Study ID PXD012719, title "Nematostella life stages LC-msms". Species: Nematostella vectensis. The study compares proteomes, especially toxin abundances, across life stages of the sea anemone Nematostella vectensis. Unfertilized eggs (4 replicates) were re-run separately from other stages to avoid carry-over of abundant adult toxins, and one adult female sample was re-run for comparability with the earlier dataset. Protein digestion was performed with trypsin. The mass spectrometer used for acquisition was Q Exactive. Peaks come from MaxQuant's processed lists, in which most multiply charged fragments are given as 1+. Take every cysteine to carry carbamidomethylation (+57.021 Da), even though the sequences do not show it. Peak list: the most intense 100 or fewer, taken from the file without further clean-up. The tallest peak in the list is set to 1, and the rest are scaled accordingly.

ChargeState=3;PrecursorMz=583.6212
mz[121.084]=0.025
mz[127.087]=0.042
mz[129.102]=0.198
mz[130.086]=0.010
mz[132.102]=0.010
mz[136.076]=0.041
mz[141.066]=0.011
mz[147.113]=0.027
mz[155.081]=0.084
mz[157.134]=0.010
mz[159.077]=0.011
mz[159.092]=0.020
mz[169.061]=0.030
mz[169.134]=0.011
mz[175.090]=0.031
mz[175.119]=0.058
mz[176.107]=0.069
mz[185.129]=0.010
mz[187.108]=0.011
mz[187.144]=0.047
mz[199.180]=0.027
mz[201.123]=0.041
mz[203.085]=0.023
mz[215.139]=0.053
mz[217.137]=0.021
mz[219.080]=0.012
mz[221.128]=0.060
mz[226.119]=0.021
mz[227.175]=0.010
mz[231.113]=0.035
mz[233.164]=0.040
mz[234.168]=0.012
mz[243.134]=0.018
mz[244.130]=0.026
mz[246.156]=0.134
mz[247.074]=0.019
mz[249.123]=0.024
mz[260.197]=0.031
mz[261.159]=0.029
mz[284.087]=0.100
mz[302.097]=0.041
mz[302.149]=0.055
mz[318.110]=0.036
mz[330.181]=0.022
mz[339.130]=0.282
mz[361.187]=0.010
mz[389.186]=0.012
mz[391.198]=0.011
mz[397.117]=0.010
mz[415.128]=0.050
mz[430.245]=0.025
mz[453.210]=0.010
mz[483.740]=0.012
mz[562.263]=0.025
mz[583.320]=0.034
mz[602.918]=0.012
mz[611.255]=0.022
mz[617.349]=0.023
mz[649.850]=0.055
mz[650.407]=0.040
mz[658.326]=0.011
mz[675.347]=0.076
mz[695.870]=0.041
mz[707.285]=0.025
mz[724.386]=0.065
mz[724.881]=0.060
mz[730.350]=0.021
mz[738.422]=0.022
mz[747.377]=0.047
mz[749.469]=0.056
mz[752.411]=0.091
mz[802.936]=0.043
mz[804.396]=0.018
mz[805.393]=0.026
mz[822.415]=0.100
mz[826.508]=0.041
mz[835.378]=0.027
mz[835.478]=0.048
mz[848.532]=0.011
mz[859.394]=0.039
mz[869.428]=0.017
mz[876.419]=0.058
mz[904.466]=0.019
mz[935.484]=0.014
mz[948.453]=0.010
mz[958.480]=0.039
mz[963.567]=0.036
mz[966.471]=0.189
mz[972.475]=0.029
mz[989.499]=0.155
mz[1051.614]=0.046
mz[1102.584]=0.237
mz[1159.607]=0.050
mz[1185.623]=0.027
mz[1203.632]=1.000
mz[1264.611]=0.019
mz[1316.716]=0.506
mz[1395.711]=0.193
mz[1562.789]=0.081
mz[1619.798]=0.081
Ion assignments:
m/z 159.077: a2
m/z 169.061: b2-H2O
m/z 175.119: y1
m/z 187.144: internal LT-CO
m/z 199.180: internal LL-CO
m/z 215.139: internal LT
m/z 219.080: internal DM-CO
m/z 227.175: internal LL
m/z 243.134: internal LE
m/z 246.156: y2
m/z 247.074: internal DM
m/z 284.087: b3-H2O
m/z 302.097: b3
m/z 415.128: b4-H2O
m/z 649.850: y11-H2O 2+
m/z 724.386: y12 2+
m/z 730.350: y6-NH3
m/z 747.377: y6
m/z 859.394: y7-NH3
m/z 876.419: y7
m/z 972.475: y8-NH3
m/z 989.499: y8
m/z 1102.584: y9
m/z 1185.623: y10-H2O
m/z 1203.632: y10
m/z 1316.716: y11
m/z 1562.789: y13
m/z 1619.798: y14
Call: EGDMLTLLESEREAR (near certain, 99%)
Modified residues: none
Formula: C71H121N21O28S
Precursor error: +0.4 ppm
Share of listed intensity explained: 51%
Backbone bonds with an ion: 11 of 14
Protein match: Small ribosomal subunit protein eS28 (NEMVEDRAFT_v1g149719, A7T856)
Residues: 39-53
Protein's organism: Nematostella vectensis
Precursor neutral mass: 1747.842 Da